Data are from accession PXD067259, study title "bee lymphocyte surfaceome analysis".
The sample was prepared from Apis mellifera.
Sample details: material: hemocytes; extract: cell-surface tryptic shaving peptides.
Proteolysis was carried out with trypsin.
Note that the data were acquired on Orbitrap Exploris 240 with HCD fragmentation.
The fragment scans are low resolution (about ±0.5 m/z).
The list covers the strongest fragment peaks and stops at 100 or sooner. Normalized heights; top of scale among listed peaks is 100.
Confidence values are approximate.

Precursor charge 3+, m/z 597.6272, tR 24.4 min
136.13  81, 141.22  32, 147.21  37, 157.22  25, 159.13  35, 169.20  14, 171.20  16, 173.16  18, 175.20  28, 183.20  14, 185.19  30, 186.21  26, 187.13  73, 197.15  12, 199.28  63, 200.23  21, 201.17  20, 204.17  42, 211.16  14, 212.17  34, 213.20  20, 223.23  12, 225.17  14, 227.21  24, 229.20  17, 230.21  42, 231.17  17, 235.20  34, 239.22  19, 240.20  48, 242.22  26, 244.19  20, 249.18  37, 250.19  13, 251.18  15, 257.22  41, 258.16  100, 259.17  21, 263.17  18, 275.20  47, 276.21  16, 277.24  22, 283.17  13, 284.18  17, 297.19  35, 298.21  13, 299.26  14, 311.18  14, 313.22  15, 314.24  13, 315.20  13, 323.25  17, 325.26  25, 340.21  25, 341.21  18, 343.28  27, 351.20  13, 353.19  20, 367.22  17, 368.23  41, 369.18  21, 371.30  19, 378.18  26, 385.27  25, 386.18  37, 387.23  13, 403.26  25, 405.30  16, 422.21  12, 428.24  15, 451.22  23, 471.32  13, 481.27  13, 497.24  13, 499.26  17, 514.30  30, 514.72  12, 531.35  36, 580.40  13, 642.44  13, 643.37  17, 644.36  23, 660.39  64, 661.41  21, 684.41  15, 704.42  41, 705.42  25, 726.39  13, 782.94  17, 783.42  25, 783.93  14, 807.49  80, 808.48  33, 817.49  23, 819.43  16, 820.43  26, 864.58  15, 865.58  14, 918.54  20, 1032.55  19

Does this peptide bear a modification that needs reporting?
Modifications to report: none.

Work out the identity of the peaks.
* 147.21 = y1
* 204.17 = y2
* 275.20 = y3
* 403.26 = y4
* 531.35 = y5
* 660.39 = y6
* 807.49 = y7
* 187.13 = b2
* 258.16 = b3
* 371.30 = b4
* 499.26 = b5
* 684.41 = b7
* 257.22 = y3-H2O
* 385.27 = y4-H2O
* 643.37 = y6-NH3
* 353.19 = b4-H2O
* 481.27 = b5-H2O
* 159.13 = a2
* 230.21 = a3
* 471.32 = a5
* 661.41 = y6 isotope
* 808.48 = y7 isotope

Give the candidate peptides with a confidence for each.
  ADALQQGATQFEQQAGK, probability 99%

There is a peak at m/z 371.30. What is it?
The ion observed at m/z 371.30 is b4. It represents the first 4 residues (ADAL), charge 1+.

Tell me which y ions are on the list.
y1, y2, y3, y4, y5, y6 and y7.

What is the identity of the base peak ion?
The ion b3 accounts for m/z 258.16: the first 3 residues (ADA), charge 1+.

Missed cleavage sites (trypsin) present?
Zero missed sites.